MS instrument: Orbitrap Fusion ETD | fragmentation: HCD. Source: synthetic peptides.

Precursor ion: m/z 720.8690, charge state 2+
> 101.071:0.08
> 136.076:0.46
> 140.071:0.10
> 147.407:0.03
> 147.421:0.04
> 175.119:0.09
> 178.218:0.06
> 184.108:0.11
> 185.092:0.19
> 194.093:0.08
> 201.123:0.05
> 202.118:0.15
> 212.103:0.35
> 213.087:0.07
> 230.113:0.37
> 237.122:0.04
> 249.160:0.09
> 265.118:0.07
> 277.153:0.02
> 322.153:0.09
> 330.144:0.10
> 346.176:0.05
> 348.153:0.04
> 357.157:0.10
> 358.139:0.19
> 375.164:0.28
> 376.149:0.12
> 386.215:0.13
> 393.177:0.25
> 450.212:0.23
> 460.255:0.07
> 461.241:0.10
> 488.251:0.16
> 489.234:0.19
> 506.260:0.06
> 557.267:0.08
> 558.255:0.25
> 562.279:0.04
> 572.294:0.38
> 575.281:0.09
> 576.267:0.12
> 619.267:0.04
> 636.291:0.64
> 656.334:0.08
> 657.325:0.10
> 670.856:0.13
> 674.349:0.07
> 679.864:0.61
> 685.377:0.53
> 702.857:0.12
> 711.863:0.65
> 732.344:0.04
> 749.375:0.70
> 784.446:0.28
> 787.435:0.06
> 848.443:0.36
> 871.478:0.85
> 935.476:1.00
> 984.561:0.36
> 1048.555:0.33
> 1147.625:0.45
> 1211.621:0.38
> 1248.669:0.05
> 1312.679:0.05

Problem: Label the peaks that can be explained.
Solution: 175.119 is y1 +R; 322.153 is y2 +M[Oxidation]; 450.212 is y3 +Q; 636.291 is y4 +W; 749.375 is y5 +L; 848.443 is y6 +V; 935.476 is y7 +S; 1048.555 is y8 +L; 1211.621 is y9 +Y; 1312.679 is y10 +T; 230.113 is b2 +QT; 393.177 is b3 +Y; 506.260 is b4 +L; 386.215 is y3-64; 572.294 is y4-64; 619.267 is y4-17; 685.377 is y5-64; 732.344 is y5-17; 784.446 is y6-64; 871.478 is y7-64; 984.561 is y8-64; 1147.625 is y9-64; 1248.669 is y10-64; 212.103 is b2-18; 213.087 is b2-17; 375.164 is b3-18; 376.149 is b3-17; 488.251 is b4-18; 489.234 is b4-17; 575.281 is b5-18; 576.267 is b5-17; 674.349 is b6-18; 787.435 is b7-18; 101.071 is a1; 202.118 is a2; 711.863 is parent-18^2; 201.123 is internal LS; 237.122 is internal TY-28; 249.160 is internal YL-28; 265.118 is internal TY; 277.153 is internal YL; 136.076 is imm Y

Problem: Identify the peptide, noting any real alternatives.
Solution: QTYLSVLWQM[Oxidation]R (99%)